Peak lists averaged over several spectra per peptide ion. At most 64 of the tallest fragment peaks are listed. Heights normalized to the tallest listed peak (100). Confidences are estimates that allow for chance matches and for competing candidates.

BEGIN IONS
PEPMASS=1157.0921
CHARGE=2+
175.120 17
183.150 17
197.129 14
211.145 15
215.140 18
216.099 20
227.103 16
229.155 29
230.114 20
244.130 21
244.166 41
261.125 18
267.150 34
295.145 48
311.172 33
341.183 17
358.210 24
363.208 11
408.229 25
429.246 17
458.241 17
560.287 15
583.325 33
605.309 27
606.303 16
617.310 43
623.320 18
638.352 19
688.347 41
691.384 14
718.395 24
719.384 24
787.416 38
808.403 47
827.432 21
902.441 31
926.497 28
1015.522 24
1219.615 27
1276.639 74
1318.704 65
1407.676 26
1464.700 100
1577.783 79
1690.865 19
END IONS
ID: FFLNTILGMGGFIDVAGMANPK
Est. probability: 99%
Runners-up: none
PTMs: none
Share of listed intensity explained: 67%
Backbone bonds with an ion: 17 of 21
Organism: Escherichia coli
Residues the ladder does not order: N4-T5, G11-F12, P21-K22
Ion assignments: 1464.700 (y15), 1577.783 (y16), 1276.639 (y13), 295.145 (b2), 617.310 (y6), 688.347 (y7), 244.166 (y2), 787.416 (y8), 267.150 (a2), 902.441 (y9), 605.309 (b5-H2O), 1219.615 (y12), 1407.676 (y14), 408.229 (b3), 358.210 (y3), 719.384 (b6-NH3), 1015.522 (y10), 718.395 (b6-H2O), 216.099 (internal-NT), 1690.865 (y17), 215.140 (internal-TI), 623.320 (b5), 341.183 (y3-NH3), 429.246 (y4), 606.303 (b5-H2O isotope), 560.287 (y5), 197.129 (internal-TI-H2O)

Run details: Origin (species): Escherichia coli. Which fragmentation method? HCD.